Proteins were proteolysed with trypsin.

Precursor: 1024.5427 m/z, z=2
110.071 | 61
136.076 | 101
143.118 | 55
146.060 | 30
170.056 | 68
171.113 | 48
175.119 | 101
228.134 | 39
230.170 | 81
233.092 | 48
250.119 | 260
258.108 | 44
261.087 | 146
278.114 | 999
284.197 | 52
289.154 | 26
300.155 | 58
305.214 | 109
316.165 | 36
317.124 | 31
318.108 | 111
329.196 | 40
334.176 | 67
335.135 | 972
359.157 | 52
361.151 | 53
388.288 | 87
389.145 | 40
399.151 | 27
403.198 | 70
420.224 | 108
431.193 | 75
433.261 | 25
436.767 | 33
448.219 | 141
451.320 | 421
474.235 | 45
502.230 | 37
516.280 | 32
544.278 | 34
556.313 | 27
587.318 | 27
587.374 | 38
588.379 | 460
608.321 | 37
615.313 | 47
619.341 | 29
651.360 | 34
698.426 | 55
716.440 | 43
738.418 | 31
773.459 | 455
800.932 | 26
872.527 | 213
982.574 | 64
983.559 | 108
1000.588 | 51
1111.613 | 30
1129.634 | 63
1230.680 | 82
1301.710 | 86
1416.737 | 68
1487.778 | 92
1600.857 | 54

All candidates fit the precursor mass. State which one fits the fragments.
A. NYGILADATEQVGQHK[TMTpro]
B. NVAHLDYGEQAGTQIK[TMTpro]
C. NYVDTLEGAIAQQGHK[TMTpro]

NYGILADATEQVGQHK[TMTpro], candidate A. Matched b and y fragment ions: 17 for A, 1 for B and 4 for C.

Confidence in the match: 99%
Ion assignments: {"y1": 451.320, "y2": 588.379, "y3": 716.440, "y4": 773.459, "y5": 872.527, "y6": 1000.588, "y7": 1129.634, "y8": 1230.680, "y9": 1301.710, "y9++": 651.360, "y10": 1416.737, "y11": 1487.778, "y12": 1600.857, "y12++": 800.932, "b2": 278.114, "b3": 335.135, "b4": 448.219, "y3-H2O": 698.426, "y6-NH3": 983.559, "y7-H2O": 1111.613, "b2-NH3": 261.087, "b3-H2O": 317.124, "b3-NH3": 318.108, "b4-NH3": 431.193, "b5-NH3": 544.278, "b6-NH3": 615.313, "a2": 250.119, "a4": 420.224, "int GI-CO": 143.118, "int GI": 171.113, "int QV": 228.134, "int EQ": 258.108, "int GIL": 284.197, "int LAD": 300.155, "int YGI": 334.176, "int TEQ": 359.157, "immonium H": 110.071, "immonium Y": 136.076, "cleaved tag": 305.214}